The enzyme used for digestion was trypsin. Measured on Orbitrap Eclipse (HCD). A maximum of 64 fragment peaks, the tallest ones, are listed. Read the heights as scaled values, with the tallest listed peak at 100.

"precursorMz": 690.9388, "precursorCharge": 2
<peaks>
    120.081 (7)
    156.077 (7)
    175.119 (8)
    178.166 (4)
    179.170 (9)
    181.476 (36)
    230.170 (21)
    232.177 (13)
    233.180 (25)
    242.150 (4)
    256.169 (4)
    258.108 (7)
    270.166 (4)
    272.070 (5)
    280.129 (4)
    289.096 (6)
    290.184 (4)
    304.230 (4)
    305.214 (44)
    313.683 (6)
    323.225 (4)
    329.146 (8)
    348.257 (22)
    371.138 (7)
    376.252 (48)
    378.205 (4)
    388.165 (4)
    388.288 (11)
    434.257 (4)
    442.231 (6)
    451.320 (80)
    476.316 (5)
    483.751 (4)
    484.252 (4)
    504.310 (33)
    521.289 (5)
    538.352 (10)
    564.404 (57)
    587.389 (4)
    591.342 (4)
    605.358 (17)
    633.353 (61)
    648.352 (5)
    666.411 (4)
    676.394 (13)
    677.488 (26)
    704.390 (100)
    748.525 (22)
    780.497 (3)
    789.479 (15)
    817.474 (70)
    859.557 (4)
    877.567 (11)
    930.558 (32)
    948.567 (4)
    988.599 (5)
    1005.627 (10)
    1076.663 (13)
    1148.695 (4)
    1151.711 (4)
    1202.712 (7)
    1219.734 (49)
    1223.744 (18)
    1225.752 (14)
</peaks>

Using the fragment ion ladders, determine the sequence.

Precursor: m/z 690.9388; charge: 2+; neutral mass: 1379.863 Da.

y series, read from the C-terminus, starting from water plus a proton (19.018):
y1 451.320: +432.302 = K(+304.21)
y2 564.404: +113.084 = L/I
y3 677.488: +113.084 = L/I
y4 748.525: +71.037 = A
y5 877.567: +129.042 = E
y6 1005.627: +128.060 = Q
The whole peptide (MH+) lies 375.24 above the last y ion, matching A with the terminal +304.21

The b series is read from the N-terminus and starts from a proton (1.007):
b1 376.252: +375.245 = A with the terminal +304.21
b2 504.310: +128.058 = Q
b3 633.353: +129.043 = E
b4 704.390: +71.037 = A
b5 817.474: +113.084 = L/I
b6 930.558: +113.084 = L/I
From: last b ion; to: whole peptide (MH+ - H2O); difference: 432.30 = K(+304.21)

Sequence matched: (tmtpro)-AQEAILK(tmtpro) (theoretical mass 1379.863 Da). Note that the steps do not separate L from I.

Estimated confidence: 0.99
Peak assignments: 451.320 (y(1)), 564.404 (y(2)), 677.488 (y(3)), 748.525 (y(4)), 877.567 (y(5)), 1005.627 (y(6)), 376.252 (b(1)), 504.310 (b(2)), 633.353 (b(3)), 704.390 (b(4)), 817.474 (b(5)), 930.558 (b(6)), 859.557 (y(5)-H2O), 988.599 (y(6)-NH3), 348.257 (a(1)), 476.316 (a(2)), 605.358 (a(3)), 676.394 (a(4)), 789.479 (a(5)), 258.108 (internal QE), 329.146 (internal QEA), 442.231 (internal QEAI), 305.214 (whole tag)